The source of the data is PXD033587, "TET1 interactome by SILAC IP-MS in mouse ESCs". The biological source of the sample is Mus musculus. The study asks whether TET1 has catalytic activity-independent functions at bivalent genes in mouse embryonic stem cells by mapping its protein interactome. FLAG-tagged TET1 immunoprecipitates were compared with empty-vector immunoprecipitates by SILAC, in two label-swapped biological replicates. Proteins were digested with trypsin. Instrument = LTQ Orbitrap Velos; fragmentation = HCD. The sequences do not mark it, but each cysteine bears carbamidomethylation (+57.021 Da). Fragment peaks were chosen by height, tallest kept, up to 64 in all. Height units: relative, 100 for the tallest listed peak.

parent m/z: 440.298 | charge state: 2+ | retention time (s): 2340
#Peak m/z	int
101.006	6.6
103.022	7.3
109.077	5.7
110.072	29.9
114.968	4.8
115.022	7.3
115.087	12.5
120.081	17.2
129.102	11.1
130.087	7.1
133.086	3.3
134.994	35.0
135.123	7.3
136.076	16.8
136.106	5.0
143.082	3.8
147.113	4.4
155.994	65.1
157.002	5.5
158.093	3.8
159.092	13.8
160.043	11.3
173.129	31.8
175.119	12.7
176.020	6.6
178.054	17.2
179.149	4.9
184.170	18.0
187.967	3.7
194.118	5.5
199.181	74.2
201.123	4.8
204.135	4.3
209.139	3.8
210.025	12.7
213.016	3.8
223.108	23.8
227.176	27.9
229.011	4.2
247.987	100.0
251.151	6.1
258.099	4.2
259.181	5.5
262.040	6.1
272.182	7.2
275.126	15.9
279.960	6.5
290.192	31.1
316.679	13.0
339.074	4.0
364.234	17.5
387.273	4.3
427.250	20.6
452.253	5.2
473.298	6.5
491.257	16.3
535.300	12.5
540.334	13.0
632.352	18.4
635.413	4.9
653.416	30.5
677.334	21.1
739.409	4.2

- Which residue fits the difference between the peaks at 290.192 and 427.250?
  With a residue mass of 137.059, histidine (H) matches the gap of 137.058.

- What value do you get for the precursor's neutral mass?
  With 1.00728 as the proton mass, (m/z − 1.00728) × 2 = 878.581 Da.

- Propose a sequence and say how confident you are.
  LILLHHK[+6.0201]
Confidence: confident

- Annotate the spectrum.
  immonium H = 110.07 | y1-H2O = 135.12 | y1-NH3 = 136.11 | a2 = 199.18 | b2 = 227.18 | y2-H2O = 272.18 | y2 = 290.19 | b6++ = 364.23 | y3 = 427.25 | y4 = 540.33 | y5 = 653.42

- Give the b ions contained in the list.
  b2 and b6.

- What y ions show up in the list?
  y2, y3, y4 and y5.